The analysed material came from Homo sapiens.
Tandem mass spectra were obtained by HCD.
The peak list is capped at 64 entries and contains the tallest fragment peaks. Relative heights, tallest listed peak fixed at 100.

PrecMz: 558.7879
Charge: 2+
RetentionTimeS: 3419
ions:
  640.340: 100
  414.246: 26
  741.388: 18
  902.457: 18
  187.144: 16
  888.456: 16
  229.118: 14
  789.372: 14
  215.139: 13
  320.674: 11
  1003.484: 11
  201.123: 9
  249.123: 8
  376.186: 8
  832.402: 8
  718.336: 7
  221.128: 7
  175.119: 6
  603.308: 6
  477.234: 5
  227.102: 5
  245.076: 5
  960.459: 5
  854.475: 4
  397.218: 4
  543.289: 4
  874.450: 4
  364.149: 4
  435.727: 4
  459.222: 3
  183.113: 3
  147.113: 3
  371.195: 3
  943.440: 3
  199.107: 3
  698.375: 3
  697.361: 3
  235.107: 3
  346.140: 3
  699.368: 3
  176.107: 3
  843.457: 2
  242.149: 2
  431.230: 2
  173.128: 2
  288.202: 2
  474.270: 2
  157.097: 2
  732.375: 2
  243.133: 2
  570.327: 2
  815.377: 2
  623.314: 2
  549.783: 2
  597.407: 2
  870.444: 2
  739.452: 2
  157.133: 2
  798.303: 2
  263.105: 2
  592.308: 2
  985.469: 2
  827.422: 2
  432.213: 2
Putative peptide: LDFTPEPAAR [0.99]
Mods: none
Formula: C50H77N13O16
Precursor error: +0.1 ppm
Explained intensity: 64%
Taxon: Homo sapiens
Precursor neutral mass: 1115.561 Da
Peaks accounted for: 175.119: y1+; 414.246: y4+; 543.289: y5+; 640.340: y6+; 320.674: y6++; 741.388: y7+; 371.195: y7++; 888.456: y8+; 1003.484: y9+; 229.118: b2+; 376.186: b3+; 477.234: b4+; 397.218: y4-NH3+; 623.314: y6-NH3+; 870.444: y8-H2O+; 435.727: y8-H2O++; 985.469: y9-H2O+; 459.222: b4-H2O+; 201.123: a2+; 549.783: prec-H2O++; 199.107: int TP; 221.128: int FT-CO; 227.102: int PE; 235.107: int DF-CO; 249.123: int FT; 263.105: int DF; 346.140: int DFT-H2O; 364.149: int DFT